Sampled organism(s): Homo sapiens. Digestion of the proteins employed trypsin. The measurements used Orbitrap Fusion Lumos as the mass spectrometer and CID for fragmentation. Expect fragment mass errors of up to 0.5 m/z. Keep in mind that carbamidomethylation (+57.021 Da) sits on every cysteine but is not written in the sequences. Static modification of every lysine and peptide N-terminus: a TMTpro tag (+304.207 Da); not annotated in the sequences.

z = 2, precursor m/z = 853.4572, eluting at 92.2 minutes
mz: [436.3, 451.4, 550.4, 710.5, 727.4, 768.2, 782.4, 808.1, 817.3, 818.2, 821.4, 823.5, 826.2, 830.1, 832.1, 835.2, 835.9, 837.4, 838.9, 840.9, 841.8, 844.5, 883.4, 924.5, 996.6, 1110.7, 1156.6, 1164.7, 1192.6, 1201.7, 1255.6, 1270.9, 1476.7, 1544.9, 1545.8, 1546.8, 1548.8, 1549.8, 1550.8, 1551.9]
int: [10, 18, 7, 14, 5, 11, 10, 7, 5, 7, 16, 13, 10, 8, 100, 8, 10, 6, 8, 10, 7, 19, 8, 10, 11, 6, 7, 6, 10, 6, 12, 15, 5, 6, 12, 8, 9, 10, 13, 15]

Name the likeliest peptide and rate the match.
MCWTLCVK (almost certain, 99%)

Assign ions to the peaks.
precursor-H2O^2+: 844.5
y1: 451.4
y3: 710.5
y4: 823.5
b7: 1255.6
b5: 996.6
y5: 924.5
b1: 436.3
b3: 782.4
b4: 883.4
b6: 1156.6
y2: 550.4
y6: 1110.7